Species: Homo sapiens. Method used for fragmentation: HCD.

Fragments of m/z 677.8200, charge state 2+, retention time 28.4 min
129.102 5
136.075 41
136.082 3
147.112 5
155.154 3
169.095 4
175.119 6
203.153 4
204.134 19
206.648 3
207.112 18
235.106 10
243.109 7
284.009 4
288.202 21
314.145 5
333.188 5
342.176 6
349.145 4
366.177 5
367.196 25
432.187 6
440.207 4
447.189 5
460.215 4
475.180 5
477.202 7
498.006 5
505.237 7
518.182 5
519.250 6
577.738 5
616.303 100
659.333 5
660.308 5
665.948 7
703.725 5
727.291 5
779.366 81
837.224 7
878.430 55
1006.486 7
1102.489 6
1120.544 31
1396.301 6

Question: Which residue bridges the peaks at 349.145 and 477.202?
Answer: They sit 128.057 apart, and that matches glutamine (Q) (residue mass 128.059).

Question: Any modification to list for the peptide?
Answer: None.

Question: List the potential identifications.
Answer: YAGGQVYPGEASR
Confidence: almost certain, 99%
Alternatives: -

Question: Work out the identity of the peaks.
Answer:
136.075: imm Y
175.119: y1
207.112: a2
235.106: b2
243.109: int. GGQ
314.145: int. AGGQ
333.188: y3
342.176: int. GGQV
349.145: b4
447.189: int. YPGE
477.202: b5
519.250: y5
616.303: y6
779.366: y7
878.430: y8
1006.486: y9
1120.544: y11

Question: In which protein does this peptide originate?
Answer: Peroxiredoxin-4 (PRDX4, Q13162), residues 54 to 66.